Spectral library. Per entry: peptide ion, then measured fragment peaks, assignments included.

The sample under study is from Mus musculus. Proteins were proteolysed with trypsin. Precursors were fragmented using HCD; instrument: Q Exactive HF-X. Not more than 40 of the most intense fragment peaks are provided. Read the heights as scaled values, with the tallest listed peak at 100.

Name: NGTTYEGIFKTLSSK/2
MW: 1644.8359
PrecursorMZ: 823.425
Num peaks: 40
120.081 15 imm F
129.102 40 y1-H2O
130.087 11 y1-NH3
136.076 20 imm Y
147.113 21 y1
172.072 24 b2
185.091 13
234.145 22 y2
244.165 13
255.109 28 b3-H2O
273.119 20 b3
321.177 31 y3
338.147 24
339.129 14
356.156 41 b4-H2O
434.260 13 y4
519.223 10 b5-H2O
535.309 30 y5
607.319 10
636.846 12 y11²⁺
663.404 20 y6
687.376 17 y12²⁺
729.389 10
737.893 10 y13²⁺
738.396 11 y13²⁺ 13C
766.403 14 y14²⁺
797.405 10
803.422 100
805.411 10
805.913 16
810.473 53 y7
814.421 17 prec-H2O²⁺
814.920 27 prec-NH3²⁺
980.579 72 y9
1039.516 11
1091.610 11 y10-H2O
1109.620 57 y10
1272.689 47 y11
1373.729 36 y12
1375.713 9
Est. probability: 99%

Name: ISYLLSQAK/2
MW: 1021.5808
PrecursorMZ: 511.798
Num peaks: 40
72.081 16
74.060 4
84.045 8 imm Q-NH3
84.081 17 imm K-NH3
86.097 100 imm L/I
101.071 6 imm Q
104.053 6
110.072 11
120.081 15
129.102 29 y1-H2O
130.086 9 y1-NH3
136.076 66 imm Y
143.118 5
147.112 13 y1
173.128 24 a2
175.119 6
187.144 8
199.181 7 LL-CO internal
201.123 19 b2
207.112 7
215.138 4
218.149 5 y2
223.107 5 SY-CO internal
227.175 4 LL internal
249.159 11 YL-CO internal
251.103 4 SY internal
277.153 5 YL internal
329.181 4 y3-NH3
346.171 10 b3-H2O
364.185 11 b3
400.215 4
433.241 19 y4
447.235 20
484.322 6
546.326 25 y5
547.322 5
659.410 15 y6
660.405 5
822.468 13 y7
909.510 15 y8
Est. probability: 99%

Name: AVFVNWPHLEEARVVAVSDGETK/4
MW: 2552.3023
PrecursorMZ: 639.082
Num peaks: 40
187.144 14
201.123 12
215.139 9
216.583 12
219.149 35 VF-CO internal
235.119 10 PH internal
247.144 15 VF internal
248.161 19 y2
273.133 18
361.186 23 FVN internal
434.223 15 y4
527.239 8
580.636 10 y16³⁺
612.986 28 y17³⁺
616.340 11 y12²⁺
636.284 8 y6
675.348 10
688.384 9
702.752 16
703.428 12
713.039 13 y19³⁺
713.353 16
745.372 7 y14²⁺
746.382 15
789.402 9
795.068 16 y21³⁺
801.922 13 y15²⁺
802.412 12
826.407 7
834.012 7
835.951 9
870.446 19 y16²⁺
900.514 9
918.976 100 y17²⁺
1012.011 7 y18²⁺
1053.630 9
1054.118 9
1069.037 20 y19²⁺
1403.718 7
1589.819 8
Est. probability: 99%

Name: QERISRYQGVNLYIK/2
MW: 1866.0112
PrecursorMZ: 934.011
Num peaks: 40
129.102 3 y1-H2O
136.076 2 imm Y
147.113 2 y1
260.196 3 y2
414.210 2 b3
423.259 1 y3
657.834 3 b11-NH3²⁺
666.346 3 b11²⁺
708.894 2
714.373 3 b12-NH3²⁺
722.886 2 b12²⁺
728.398 1
770.424 1 b6
790.426 3
795.906 2 b13-NH3²⁺
796.407 2 b13-NH3²⁺ 13C
796.938 1 y13-NH3²⁺
804.415 9 b13²⁺
805.448 8 y13²⁺
806.480 3 y7
813.433 2
846.959 6
852.455 2 b14-NH3²⁺
860.959 15 b14²⁺
869.964 51
870.668 1
891.476 2
903.984 1
904.475 2
904.998 2
912.476 1
913.000 5
916.001 1
916.494 9
916.991 12
925.010 38 prec-H2O²⁺
925.502 100 prec-NH3²⁺
1200.601 1 b10-NH3
1453.808 2 y12
1590.784 2 b13-NH3
Est. probability: 99%